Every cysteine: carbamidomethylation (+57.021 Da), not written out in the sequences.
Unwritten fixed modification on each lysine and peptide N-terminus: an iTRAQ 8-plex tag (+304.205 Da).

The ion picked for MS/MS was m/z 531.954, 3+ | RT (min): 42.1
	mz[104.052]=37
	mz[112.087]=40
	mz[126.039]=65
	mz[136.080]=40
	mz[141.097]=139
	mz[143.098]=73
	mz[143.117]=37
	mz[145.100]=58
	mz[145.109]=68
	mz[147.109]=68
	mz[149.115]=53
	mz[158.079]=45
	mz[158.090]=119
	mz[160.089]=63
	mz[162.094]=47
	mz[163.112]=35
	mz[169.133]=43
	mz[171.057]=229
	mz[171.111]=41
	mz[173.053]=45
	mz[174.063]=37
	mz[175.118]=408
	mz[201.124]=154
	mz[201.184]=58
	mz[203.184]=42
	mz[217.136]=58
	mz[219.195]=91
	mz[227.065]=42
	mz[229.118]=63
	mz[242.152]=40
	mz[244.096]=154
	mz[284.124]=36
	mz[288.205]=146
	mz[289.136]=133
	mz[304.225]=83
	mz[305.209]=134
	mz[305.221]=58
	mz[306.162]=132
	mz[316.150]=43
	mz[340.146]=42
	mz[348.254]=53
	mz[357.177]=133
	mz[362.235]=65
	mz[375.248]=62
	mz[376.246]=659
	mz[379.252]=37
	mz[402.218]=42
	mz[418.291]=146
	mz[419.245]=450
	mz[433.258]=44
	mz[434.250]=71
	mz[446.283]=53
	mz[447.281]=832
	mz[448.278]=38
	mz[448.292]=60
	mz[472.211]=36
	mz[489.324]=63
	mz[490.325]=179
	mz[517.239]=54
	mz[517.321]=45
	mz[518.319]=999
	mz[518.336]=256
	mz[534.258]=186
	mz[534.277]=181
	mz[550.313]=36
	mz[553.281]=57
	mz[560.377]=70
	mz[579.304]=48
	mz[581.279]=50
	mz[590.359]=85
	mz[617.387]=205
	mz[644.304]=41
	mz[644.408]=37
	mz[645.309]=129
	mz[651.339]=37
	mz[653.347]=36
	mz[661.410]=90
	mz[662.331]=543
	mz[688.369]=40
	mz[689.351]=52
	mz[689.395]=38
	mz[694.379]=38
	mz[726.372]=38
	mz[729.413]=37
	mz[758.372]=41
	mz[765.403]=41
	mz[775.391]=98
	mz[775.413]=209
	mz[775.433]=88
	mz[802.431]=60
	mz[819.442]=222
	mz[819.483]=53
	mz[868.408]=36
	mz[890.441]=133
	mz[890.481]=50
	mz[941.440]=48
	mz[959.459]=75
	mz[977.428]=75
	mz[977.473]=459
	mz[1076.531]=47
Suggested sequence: AAAVSDIQDLMR
ID confidence: 99%
PTMs: only the fixed ones
Formula: C60[13C]7H116N19[15N]O22S
Monoisotopic mass: 1592.8499 Da
Share of listed intensity explained: 60%
Bond coverage: 11 of 11
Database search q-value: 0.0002
From protein: 26S proteasome non-ATPase regulatory subunit 9 (Psmd9, Q9CR00)
Species: Mus musculus
Stretches of unproven order: none
Fragment ions:
* 104.05 = Imm-M
* 112.09 = Imm-R-17
* 143.12 = internal AV-28
* 158.09 = y1-17
* 171.11 = internal AV
* 175.12 = y1
* 201.12 = internal DI-28
* 229.12 = internal DI
* 242.15 = internal IQ
* 289.14 = y2-17
* 306.16 = y2
* 316.15 = internal SDI
* 348.25 = a1
* 357.18 = internal DIQ
* 376.25 = b1
* 402.22 = y3-17
* 419.25 = y3
* 447.28 = b2
* 490.33 = a3
* 517.24 = y4-17
* 518.32 = b3
* 534.28 = y4
* 617.39 = b4
* 645.31 = y5-17
* 662.33 = y5
* 758.37 = y6-17
* 775.41 = y6
* 819.44 = b6
* 890.44 = y7
* 959.46 = y8-18
* 977.47 = y8
* 1076.53 = y9

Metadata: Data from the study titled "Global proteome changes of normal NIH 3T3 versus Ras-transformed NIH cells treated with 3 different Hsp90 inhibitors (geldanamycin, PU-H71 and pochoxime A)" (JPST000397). The sample was taken from Mus musculus. The sample: material: cultured fibroblast cells; time: 24 h treatment; medium: DMEM with 10% fetal bovine serum; mixed in run: normal NIH-3T3 and Ras-transformed NIH-3T3 cells treated with vehicle (DMSO), geldanamycin, PU-H71 or pochoxime A. Enzyme used for proteolysis: trypsin. Source instrument: TripleTOF 5600.